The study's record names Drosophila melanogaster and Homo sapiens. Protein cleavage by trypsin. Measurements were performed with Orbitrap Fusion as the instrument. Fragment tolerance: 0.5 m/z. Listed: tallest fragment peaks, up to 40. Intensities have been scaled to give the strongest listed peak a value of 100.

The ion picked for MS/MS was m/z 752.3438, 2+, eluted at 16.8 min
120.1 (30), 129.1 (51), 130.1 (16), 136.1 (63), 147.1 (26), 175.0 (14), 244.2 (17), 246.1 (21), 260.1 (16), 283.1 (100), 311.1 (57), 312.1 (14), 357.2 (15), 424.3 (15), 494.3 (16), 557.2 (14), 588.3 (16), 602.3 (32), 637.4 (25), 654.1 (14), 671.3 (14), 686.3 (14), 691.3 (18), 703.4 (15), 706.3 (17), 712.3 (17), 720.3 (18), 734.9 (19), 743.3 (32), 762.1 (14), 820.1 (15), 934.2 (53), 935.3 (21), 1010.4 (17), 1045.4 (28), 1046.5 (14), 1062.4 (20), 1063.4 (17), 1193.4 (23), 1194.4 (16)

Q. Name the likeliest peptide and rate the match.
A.
1. YFMQNETSQEVK (prob. 0.99)

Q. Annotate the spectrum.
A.
147.1,y1
246.1,y2
691.3,y6
934.2,y8
1062.4,y9
1193.4,y10
311.1,b2
129.1,y1-H2O
357.2,y3-H2O
1045.4,y9-NH3
588.3,y10-H2O 2+
283.1,a2
743.3,p-H2O 2+
120.1,F immonium
935.3,y8 isotope
1046.5,y9-NH3 isotope
1063.4,y9 isotope
1194.4,y10 isotope

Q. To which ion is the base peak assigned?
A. The peak at m/z 283.1 belongs to a2, i.e. the first 2 residues (YF), charge 1+, minus CO.

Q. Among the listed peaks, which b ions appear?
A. b2.

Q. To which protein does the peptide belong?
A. Zinc finger protein 2 (zfh2, P28167, Drosophila melanogaster), residues 2475 to 2486.